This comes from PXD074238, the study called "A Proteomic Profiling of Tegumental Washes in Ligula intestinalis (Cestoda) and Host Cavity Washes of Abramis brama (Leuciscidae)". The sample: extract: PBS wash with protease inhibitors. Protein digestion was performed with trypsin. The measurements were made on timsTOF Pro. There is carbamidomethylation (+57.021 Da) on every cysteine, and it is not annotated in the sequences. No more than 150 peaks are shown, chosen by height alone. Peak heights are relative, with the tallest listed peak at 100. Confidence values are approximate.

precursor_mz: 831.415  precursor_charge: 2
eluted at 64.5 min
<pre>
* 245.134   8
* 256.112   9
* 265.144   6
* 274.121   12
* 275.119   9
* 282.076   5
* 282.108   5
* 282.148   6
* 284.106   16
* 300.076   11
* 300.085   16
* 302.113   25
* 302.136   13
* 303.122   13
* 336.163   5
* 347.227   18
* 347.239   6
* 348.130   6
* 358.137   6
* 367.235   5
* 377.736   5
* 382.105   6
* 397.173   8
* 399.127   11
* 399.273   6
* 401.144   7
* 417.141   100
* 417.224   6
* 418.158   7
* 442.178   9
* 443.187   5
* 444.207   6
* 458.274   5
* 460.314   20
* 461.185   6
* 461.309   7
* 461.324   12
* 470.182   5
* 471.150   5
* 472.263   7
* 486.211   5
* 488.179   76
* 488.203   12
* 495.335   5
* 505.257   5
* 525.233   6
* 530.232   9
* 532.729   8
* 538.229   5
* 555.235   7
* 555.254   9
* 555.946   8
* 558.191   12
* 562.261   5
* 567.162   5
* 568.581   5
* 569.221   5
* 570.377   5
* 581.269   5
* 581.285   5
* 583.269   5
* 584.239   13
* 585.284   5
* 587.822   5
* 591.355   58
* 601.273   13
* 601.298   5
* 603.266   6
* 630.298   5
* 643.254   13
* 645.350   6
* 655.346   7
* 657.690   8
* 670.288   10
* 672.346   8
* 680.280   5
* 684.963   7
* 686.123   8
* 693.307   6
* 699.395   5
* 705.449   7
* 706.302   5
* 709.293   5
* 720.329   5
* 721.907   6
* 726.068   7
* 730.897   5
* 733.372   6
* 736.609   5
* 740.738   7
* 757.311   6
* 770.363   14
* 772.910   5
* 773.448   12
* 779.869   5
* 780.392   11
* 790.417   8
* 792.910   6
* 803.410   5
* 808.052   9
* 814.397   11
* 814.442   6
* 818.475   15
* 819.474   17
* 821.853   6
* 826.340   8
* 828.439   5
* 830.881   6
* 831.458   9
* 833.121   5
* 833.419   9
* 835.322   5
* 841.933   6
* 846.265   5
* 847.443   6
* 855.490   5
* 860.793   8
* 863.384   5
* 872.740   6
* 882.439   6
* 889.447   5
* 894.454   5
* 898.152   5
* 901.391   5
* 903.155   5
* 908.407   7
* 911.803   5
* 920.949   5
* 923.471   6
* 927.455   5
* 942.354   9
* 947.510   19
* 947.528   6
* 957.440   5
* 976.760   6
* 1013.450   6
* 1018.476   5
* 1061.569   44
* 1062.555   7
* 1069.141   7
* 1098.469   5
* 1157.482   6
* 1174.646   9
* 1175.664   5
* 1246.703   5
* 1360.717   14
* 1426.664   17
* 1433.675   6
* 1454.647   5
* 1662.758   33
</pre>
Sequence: DWDALNENIMLLSK, probability 0.99
PTMs: none | Bonds covered: 9 of 13 | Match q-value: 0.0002 | Neutral mass: 1660.815 Da
Peak assignments: 417.141 (b3), 488.179 (b4), 591.355 (y5), 1061.569 (y9), 302.113 (b2), 460.314 (y4), 347.227 (y3), 284.106 (b2-H2O), 818.475 (y7), 1360.717 (y12), 601.273 (b5), 274.121 (a2), 399.127 (b3-H2O), 1174.646 (y10), 672.346 (y12-NH3^2), 826.340 (b7-H2O), 358.137 (internal NEN), 947.528 (y8), 587.822 (y10^2)